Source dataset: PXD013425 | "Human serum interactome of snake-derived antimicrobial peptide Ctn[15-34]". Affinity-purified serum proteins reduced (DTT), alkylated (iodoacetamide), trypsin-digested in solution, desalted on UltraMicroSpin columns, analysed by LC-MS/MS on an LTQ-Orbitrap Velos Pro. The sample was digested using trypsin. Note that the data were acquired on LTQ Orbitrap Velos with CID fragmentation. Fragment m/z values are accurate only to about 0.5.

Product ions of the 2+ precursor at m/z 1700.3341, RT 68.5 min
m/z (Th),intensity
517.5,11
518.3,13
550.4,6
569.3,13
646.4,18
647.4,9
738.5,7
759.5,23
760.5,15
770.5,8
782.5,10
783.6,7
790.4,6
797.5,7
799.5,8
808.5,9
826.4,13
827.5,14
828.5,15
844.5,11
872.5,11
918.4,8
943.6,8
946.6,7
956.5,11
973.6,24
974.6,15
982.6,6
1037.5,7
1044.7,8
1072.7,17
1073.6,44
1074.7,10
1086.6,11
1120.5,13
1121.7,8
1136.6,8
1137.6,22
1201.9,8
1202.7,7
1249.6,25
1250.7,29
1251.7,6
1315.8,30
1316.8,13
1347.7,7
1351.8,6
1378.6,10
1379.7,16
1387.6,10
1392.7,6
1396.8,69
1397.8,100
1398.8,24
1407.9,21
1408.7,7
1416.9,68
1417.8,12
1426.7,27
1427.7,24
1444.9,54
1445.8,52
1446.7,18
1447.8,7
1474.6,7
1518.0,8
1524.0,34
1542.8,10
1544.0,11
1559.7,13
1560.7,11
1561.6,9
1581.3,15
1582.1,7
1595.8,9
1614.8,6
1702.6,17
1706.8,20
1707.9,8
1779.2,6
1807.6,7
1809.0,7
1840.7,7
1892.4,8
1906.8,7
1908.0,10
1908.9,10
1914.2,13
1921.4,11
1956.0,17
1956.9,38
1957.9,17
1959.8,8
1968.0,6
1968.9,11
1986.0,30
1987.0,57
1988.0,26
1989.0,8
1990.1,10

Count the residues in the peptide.
28 amino acid residues.

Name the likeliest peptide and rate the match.
1) (pyro)-QKDVDKEFYLFPTVFDENESLLLEDNIR: almost certain, 99%

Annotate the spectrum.
mz,ion
569.3,b5
646.4,y5
647.4,y5 M+1
759.5,y6
760.5,y6 M+1
808.5,b7-H2O
826.4,b7
872.5,y7
956.5,b8-NH3
973.6,b8
974.6,b8 M+1
1072.7,y9
1136.6,b9
1201.9,y10
1202.7,y10 M+1
1249.6,b10
1315.8,y11
1316.8,y11 M+1
1379.7,b11-NH3
1396.8,b11
1444.9,y12
1445.8,y12 M+1
1542.8,y13-NH3
1544.0,y13-NH3 M+1
1706.8,y14
1707.9,y14 M+1
1956.0,b16
1987.0,y17-NH3
1988.0,y17-NH3 M+1

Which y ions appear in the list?
y5, y6, y7, y9, y10, y11, y12 and y14.

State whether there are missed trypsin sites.
Yes; the enzyme missed 2, after K2 and K6.

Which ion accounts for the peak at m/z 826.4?
The peak at m/z 826.4 is b7: the first 7 residues (QKDVDKE), charge 1+.

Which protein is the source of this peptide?
Ceruloplasmin (CP, P00450), residues 571 to 598.